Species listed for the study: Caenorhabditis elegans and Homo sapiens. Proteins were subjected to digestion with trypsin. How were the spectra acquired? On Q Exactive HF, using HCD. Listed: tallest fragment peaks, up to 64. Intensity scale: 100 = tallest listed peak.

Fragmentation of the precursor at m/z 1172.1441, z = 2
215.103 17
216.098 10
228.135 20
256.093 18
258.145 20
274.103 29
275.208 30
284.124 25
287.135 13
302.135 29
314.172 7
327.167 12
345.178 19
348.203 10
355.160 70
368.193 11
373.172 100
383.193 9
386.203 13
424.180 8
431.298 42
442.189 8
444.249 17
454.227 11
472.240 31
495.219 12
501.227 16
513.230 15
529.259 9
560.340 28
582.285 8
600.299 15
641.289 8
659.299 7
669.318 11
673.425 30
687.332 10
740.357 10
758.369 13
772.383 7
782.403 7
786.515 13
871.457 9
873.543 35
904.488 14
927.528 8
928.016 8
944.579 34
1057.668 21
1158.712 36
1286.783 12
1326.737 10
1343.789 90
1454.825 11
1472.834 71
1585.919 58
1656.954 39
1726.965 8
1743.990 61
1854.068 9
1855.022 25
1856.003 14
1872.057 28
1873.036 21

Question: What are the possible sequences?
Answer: VDSAVQSALEGQTLASLLEGVKK
Confidence: high
Runners-up: none found

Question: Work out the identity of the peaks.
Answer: 275.208 [y2] | 431.298 [y4] | 560.340 [y5] | 673.425 [y6] | 786.515 [y7] | 873.543 [y8] | 944.579 [y9] | 1057.668 [y10] | 1158.712 [y11] | 1343.789 [y13] | 1472.834 [y14] | 1585.919 [y15] | 1656.954 [y16] | 1743.990 [y17] | 1872.057 [y18] | 215.103 [b2] | 302.135 [b3] | 373.172 [b4] | 472.240 [b5] | 600.299 [b6] | 687.332 [b7] | 758.369 [b8] | 871.457 [b9] | 1454.825 [y14-H2O] | 1726.965 [y17-NH3] | 1855.022 [y18-NH3] | 927.528 [y18-H2O++] | 928.016 [y18-NH3++] | 284.124 [b3-H2O] | 355.160 [b4-H2O] | 454.227 [b5-H2O] | 582.285 [b6-H2O] | 669.318 [b7-H2O] | 740.357 [b8-H2O] | 345.178 [a4] | 444.249 [a5] | 216.098 [int. QS] | 228.135 [int. VQ] | 256.093 [int. DSA-H2O] | 258.145 [int. SAV] | 274.103 [int. DSA] | 287.135 [int. QSA] | 314.172 [int. ALE] | 386.203 [int. SAVQ]

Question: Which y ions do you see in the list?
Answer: y2, y4, y5, y6, y7, y8, y9, y10, y11, y13, y14, y15, y16, y17 and y18.

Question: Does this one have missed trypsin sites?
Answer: 1 (after K22).

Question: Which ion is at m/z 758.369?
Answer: m/z 758.369 is due to b8, that is, the first 8 residues (VDSAVQSA), charge 1+.

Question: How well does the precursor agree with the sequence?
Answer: The m/z should be 1172.1419 in theory, so the error is +1.9 ppm.